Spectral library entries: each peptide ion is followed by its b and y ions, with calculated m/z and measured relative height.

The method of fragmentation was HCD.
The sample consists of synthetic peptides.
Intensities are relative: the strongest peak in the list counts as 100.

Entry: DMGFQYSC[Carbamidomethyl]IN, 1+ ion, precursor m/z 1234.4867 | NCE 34
133.06: 7 = y1
246.14: 7 = y2
247.07: 31 = b2
304.10: 100 = b3
406.18: 7 = y3
451.16: 51 = b4
579.22: 31 = b5
742.29: 28 = b6
829.32: 5 = b7

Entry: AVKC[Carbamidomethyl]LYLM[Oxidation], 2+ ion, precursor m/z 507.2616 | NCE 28
166.05: 100 = y1
171.11: 14 = b2
279.14: 49 = y2
299.21: 2 = b3
368.20: 2 = b6^2
442.20: 17 = y3
459.24: 6 = b4
471.74: 1 = y7^2
555.28: 3 = y4
572.32: 17 = b5
715.32: 6 = y5
735.39: 31 = b6
843.41: 75 = y6
848.47: 25 = b7
942.48: 4 = y7

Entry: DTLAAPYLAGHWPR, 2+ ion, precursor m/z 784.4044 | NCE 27
175.12: 2 = y1
217.08: 7 = b2
272.17: 9 = y2
330.17: 20 = b3
401.20: 46 = b4
458.25: 6 = y3
472.24: 22 = b5
548.79: 51 = y9^2
584.31: 24 = y10^2
595.31: 2 = y4
619.83: 11 = y11^2
652.33: 10 = y5
676.37: 8 = y12^2
723.37: 12 = y6
726.89: 3 = y13^2
732.36: 1 = b7
836.45: 6 = y7
845.44: 1 = b8
916.48: 1 = b9
999.52: 5 = y8
1096.57: 100 = y9
1110.56: 2 = b11
1167.61: 19 = y10
1238.64: 10 = y11
1296.64: 2 = b12

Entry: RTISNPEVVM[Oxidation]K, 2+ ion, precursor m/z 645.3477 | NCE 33
147.11: 18 = y1
258.16: 1 = b2
294.15: 43 = y2
335.19: 11 = b6^2
371.24: 3 = b3
393.22: 16 = y3
399.71: 25 = b7^2
449.24: 15 = b8^2
458.27: 4 = b4
492.29: 5 = y4
498.78: 3 = b9^2
572.32: 58 = b5
669.37: 2 = b6
718.38: 3 = y6
798.41: 100 = b7
897.48: 67 = b8
996.55: 48 = b9
1143.58: 5 = b10